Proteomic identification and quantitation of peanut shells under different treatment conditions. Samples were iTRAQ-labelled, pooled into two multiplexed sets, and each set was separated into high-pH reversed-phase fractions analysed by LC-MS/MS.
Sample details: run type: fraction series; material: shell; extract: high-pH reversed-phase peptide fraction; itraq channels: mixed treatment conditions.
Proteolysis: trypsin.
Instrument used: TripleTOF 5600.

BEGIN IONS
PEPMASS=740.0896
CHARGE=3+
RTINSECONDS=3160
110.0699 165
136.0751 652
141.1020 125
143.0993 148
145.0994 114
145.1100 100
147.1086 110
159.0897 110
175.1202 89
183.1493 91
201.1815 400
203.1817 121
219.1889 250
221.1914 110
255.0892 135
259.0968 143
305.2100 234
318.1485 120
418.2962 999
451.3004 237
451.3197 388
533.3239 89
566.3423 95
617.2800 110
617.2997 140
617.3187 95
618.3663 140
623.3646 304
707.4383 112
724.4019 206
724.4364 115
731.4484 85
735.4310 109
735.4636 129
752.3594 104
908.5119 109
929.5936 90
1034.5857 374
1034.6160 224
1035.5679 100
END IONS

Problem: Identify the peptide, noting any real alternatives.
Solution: [iTRAQ8plex]-LPGYLGEYLALTGDK[iTRAQ8plex]
How sure: near certain

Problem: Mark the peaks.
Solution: 451.3197 is y1, 566.3423 is y2, 623.3646 is y3, 418.2962 is b1, 735.4310 is b4, 1034.5857 is b7, 707.4383 is a4, 136.0751 is Imm-Y, 305.2100 is tag ion

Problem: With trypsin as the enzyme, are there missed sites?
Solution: No site was missed.